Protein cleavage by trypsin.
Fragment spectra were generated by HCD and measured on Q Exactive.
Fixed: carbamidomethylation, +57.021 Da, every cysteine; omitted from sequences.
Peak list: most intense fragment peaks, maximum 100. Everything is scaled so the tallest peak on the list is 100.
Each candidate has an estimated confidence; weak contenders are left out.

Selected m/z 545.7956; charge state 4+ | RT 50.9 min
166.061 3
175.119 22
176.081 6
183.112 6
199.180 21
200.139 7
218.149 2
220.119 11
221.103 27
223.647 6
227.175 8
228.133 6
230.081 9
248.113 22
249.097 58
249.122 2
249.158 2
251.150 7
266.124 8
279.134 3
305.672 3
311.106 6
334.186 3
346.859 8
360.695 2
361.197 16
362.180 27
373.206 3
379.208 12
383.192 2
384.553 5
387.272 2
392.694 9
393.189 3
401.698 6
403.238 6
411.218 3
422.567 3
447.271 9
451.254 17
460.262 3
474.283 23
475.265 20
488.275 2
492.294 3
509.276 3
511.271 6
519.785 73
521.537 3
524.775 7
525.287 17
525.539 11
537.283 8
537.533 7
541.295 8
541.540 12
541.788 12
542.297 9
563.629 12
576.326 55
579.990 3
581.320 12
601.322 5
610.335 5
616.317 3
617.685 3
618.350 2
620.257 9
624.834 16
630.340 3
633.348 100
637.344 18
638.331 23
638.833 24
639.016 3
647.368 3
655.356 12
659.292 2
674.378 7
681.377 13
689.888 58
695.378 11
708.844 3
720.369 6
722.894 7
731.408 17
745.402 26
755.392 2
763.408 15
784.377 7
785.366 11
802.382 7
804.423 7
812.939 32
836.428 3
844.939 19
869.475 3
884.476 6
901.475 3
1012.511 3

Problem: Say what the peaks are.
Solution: 175.119 y1 +R, 387.272 y3 +IV, 745.402 y6 +PTC, 373.206 y6++, 451.254 y7++ +R, 519.785 y8++ +H, 346.859 y8+++, 576.326 y9++ +L, 384.553 y9+++, 633.348 y10++ +N, 422.567 y10+++, 689.888 y11++ +L, 460.262 y11+++, 763.408 y12++ +M(+15.99), 509.276 y12+++, 844.939 y13++ +Y, 563.629 y13+++, 901.475 y14++ +I, 601.322 y14+++, 639.016 y15+++ +L, 266.124 b2 +QH, 379.208 b3 +L, 492.294 b4 +I, 655.356 b5 +Y, 401.698 b6++ +M(+15.99), 630.340 y5-H2O, 884.476 y7-NH3, 511.271 y8-NH3++, 624.834 y10-NH3++, 681.377 y11-NH3++, 731.408 y12-CH4SO++, 812.939 y13-CH4SO++, 836.428 y13-NH3++, 248.113 b2-H2O, 249.097 b2-NH3, 361.197 b3-H2O, 362.180 b3-NH3, 474.283 b4-H2O, 475.265 b4-NH3, 637.344 b5-H2O, 638.331 b5-NH3, 784.377 b6-H2O, 785.366 b6-NH3, 392.694 b6-H2O++, 393.189 b6-NH3++, 541.295 parent-H2O++++, 541.540 parent-NH3++++, 199.180 int(LI-CO), 200.139 int(LN-CO), 227.175 int(LI), 228.133 int(LN), 251.150 int(HL), 311.106 int(YM(+15.99)), 541.788 parent-NH3++++ isotope

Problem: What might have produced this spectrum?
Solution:
* QHLIYM(+15.99)LNLHRPTCIVR | 0.99

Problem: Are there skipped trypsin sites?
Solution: None present.

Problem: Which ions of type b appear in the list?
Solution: b2, b3, b4, b5 and b6.

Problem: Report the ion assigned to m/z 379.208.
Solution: The peak at m/z 379.208 belongs to b3, i.e. the first 3 residues (QHL), charge 1+.